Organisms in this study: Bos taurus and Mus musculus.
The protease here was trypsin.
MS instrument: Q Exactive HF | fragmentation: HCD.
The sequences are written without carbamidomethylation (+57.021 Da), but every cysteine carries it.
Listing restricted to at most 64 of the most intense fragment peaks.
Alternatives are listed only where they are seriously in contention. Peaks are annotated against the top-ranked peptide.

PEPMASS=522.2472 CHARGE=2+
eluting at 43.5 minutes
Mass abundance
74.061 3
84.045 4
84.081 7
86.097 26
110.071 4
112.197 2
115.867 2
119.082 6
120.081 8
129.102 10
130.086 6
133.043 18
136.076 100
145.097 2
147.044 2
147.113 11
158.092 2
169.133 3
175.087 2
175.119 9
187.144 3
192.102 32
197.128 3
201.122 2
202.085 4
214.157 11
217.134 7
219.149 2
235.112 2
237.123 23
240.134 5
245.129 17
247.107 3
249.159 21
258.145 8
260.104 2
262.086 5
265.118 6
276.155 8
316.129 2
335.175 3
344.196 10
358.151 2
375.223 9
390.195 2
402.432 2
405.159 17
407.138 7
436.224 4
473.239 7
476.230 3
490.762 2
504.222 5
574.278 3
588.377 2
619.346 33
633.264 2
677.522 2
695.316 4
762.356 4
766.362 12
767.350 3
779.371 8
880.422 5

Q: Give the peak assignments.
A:
y(1) +K 147.113
y(2) +E 276.155
y(3) +V 375.223
y(5) +PF 619.346
y(6) +C 779.371
y(6)++ 390.195
y(7) +T 880.422
b(2) +YT 265.118
y(1)-H2O 129.102
y(1)-NH3 130.086
y(2)-H2O 258.145
y(6)-NH3 762.356
b(2)-H2O 247.107
b(3)-H2O 407.138
a(2) 237.123
PF-CO internal 217.134
PF internal 245.129
TC internal 262.086
PFV internal 344.196
CPF internal 405.159
PFVE internal 473.239
immonium T 74.061
immonium E-H2O 84.045
immonium K-NH3 84.081
immonium F 120.081
immonium C(cam) 133.043
immonium Y 136.076

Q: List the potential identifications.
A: YTCPFVEK
Confidence: near certain, 99%
Lower-ranked matches: none found

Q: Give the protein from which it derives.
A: Membrane-associated phosphatidylinositol transfer protein 1 (Pitpnm1, O35954, Mus musculus), residues 99 to 106 (not unique: other genes encoding it, 1).

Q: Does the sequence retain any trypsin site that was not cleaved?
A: None were missed.

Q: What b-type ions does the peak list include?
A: b2.

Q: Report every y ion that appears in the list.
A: y1, y2, y3, y5, y6 and y7.